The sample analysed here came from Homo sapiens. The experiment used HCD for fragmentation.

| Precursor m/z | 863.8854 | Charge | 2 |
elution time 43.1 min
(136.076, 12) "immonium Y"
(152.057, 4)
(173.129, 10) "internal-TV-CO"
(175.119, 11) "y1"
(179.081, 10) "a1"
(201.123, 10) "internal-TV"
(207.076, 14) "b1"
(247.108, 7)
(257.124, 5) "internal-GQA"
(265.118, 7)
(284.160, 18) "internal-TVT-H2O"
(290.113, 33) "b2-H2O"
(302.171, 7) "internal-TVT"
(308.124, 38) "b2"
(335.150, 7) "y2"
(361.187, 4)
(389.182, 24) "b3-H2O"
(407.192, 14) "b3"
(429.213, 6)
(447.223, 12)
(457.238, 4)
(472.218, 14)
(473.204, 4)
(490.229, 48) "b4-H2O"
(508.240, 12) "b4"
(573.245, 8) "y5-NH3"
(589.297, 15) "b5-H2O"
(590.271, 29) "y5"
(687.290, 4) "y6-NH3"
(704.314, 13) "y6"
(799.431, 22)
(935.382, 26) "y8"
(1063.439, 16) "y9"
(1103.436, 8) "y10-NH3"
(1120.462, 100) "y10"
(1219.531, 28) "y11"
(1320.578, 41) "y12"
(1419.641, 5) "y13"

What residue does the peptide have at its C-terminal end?
Residue: arginine (R).

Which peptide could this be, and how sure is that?
(carb)-YTVTVGQAC(cam)NPSAC(cam)R, probability 0.99

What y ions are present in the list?
y1, y2, y5, y6, y8, y9, y10, y11, y12 and y13.

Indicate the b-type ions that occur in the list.
b1, b2, b3 and b4.